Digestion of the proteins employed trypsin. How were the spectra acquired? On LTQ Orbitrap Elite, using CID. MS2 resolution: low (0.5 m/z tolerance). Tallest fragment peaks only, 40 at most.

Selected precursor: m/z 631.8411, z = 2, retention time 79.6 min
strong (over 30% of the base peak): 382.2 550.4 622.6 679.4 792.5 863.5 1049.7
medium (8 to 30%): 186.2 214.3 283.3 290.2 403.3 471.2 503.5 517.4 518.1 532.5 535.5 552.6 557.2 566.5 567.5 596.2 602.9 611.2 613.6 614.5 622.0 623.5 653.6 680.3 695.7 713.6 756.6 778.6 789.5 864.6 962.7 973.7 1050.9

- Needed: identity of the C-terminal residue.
  It is arginine (R).

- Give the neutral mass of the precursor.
  1261.668 Da, which is the difference m/z − 1.00728 multiplied by 2.

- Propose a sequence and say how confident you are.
  NVSVALEFLDR
Confidence: 99%

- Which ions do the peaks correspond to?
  [(1049.7, "y_9"), (863.5, "y_7"), (622.6, "prec-H2O^2"), (550.4, "y_4"), (792.5, "y_6"), (679.4, "y_5"), (382.2, "b_4-H2O"), (1050.9, "y_9 M+1"), (214.3, "b_2"), (290.2, "y_2"), (962.7, "y_8"), (186.2, "a_2"), (713.6, "b_7"), (864.6, "y_7 M+1"), (973.7, "b_9"), (283.3, "b_3-H2O"), (680.3, "y_5 M+1"), (566.5, "b_6-H2O"), (403.3, "y_3"), (471.2, "b_5")]

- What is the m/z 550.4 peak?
  m/z 550.4 is identified as y_4, representing the last 4 residues (FLDR), charge 1+.

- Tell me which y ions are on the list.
  y2, y3, y4, y5, y6, y7, y8 and y9.

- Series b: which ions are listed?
  b2, b5, b7 and b9.

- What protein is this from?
  Filamin-A (FLNA, P21333), residues 106 to 116; the same sequence is also encoded elsewhere (other genes: 1).